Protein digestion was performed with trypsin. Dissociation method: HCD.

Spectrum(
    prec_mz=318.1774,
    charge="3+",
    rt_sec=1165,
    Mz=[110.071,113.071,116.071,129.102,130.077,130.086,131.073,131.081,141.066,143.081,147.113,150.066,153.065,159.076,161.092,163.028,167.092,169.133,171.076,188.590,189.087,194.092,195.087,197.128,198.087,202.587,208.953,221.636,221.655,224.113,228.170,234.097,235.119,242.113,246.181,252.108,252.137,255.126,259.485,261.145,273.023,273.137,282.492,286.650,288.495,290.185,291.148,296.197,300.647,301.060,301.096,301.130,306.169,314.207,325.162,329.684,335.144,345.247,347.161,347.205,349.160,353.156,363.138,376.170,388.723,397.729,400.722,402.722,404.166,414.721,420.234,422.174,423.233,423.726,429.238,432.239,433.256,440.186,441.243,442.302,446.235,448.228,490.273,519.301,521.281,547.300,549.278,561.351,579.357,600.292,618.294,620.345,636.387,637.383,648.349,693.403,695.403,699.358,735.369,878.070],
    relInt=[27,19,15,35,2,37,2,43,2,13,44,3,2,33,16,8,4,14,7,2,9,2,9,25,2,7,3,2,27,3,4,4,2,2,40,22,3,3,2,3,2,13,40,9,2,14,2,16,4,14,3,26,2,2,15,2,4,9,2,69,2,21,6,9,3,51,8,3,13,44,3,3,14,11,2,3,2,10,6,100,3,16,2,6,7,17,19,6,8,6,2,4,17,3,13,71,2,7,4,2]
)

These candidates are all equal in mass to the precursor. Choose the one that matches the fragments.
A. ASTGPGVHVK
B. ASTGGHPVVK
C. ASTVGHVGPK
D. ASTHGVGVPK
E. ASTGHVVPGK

Option: B; peptide: ASTGGHPVVK.

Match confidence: 99%
Peak annotations:
* 147.113 = y1
* 246.181 = y2
* 345.247 = y3
* 442.302 = y4
* 221.655 = y4^2+
* 579.357 = y5
* 290.185 = y5^2+
* 636.387 = y6
* 693.403 = y7
* 347.205 = y7^2+
* 397.729 = y8^2+
* 441.243 = y9^2+
* 159.076 = b2
* 129.102 = y1-H2O
* 130.086 = y1-NH3
* 228.170 = y2-H2O
* 388.723 = y8-H2O^2+
* 432.239 = y9-H2O^2+
* 141.066 = b2-H2O
* 242.113 = b3-H2O
* 131.081 = a2
* 161.092 = int ST-CO
* 167.092 = int GH-CO
* 169.133 = int PV-CO
* 171.076 = int ST-H2O
* 189.087 = int ST
* 195.087 = int GH
* 197.128 = int PV
* 235.119 = int HP
* 252.108 = int GGH
* 296.197 = int PVV
* 349.160 = int GGHP
* 353.156 = int TGGH
* 433.256 = int HPVV
* 110.071 = H immonium